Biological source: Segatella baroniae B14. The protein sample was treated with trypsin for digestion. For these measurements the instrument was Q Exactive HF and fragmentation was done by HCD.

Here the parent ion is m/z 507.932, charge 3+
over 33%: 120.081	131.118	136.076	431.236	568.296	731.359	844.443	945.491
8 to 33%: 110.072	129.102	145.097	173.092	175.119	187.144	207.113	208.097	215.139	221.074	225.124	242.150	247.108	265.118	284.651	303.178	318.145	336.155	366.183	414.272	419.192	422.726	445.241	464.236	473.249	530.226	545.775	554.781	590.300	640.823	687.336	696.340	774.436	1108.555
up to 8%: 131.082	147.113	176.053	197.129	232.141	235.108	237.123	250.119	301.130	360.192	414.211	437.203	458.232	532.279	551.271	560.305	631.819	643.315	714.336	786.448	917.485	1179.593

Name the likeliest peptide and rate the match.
{"LQTAYTLYHQAGR": 0.99}

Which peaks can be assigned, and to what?
110.07 H immonium, 136.08 Y immonium, 145.10 int TA-28, 173.09 int TA, 175.12 y1, 187.14 int TL-28, 197.13 int TL-18, 207.11 int AY-28, 215.14 int TL, 225.12 b2-17, 232.14 y2, 235.11 int AY, 237.12 int YT-28, 242.15 b2, 247.11 int YT-18, 265.12 int YT, 284.65 y5^2+, 301.13 int YH, 303.18 y3, 318.15 int TAY-18, 336.16 int TAY, 366.18 y6^2+, 414.21 y4-17, 422.73 y7^2+, 431.24 y4, 437.20 int TAYT, 473.25 y8^2+, 545.78 y9-18^2+, 551.27 y5-17, 554.78 y9^2+, 568.30 y5, 590.30 y10^2+, 631.82 y11-18^2+, 640.82 y11^2+, 696.34 y12-17^2+, 714.34 y6-17, 731.36 y6, 844.44 y7, 945.49 y8, 1108.56 y9, 1179.59 y10